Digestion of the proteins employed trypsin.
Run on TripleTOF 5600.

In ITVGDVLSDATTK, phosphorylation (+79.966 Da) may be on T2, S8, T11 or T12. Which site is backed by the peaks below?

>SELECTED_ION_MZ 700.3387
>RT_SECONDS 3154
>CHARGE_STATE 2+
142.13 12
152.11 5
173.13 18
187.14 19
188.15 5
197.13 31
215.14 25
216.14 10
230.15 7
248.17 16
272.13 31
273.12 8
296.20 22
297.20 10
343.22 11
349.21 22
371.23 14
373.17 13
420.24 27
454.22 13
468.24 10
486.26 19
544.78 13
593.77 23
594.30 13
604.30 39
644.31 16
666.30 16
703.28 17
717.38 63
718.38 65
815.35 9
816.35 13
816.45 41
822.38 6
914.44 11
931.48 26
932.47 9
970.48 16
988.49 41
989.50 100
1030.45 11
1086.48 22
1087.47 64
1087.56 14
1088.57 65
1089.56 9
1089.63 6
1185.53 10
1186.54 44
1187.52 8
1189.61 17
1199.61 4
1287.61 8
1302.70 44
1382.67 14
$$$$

The modification resides on S8; written in full, ITVGDVLS[+79.9663]DATTK. Checked against y(3) at 349.21 and y(4) at 420.24: S8 fits, no fit for T11. The observation of y(3) at 349.21 and y(4) at 420.24 is consistent with S8 and inconsistent with T12. The assignment to S8 agrees with b(2) at 215.14, b(5) at 486.26 and y(10) at 1086.48, while the assignment to T2 does not.

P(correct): 98%
Peak labels: y(3) (349.21), y(4) (420.24), y(7) (815.35), y(10) (1086.48), y(11) (1185.53), b(2) (215.14), b(4) (371.23), b(5) (486.26), y(6)-H3PO4 (604.30), y(7)-H3PO4 (717.38), y(8)-H3PO4 (816.45), y(9)-H3PO4 (931.48), y(10)-H3PO4 (988.49), y(11)-H3PO4 (1087.56), b(2)-H2O (197.13), b(3)-H2O (296.20), b(5)-H2O (468.24), a(2) (187.14), int(TVGD) (373.17)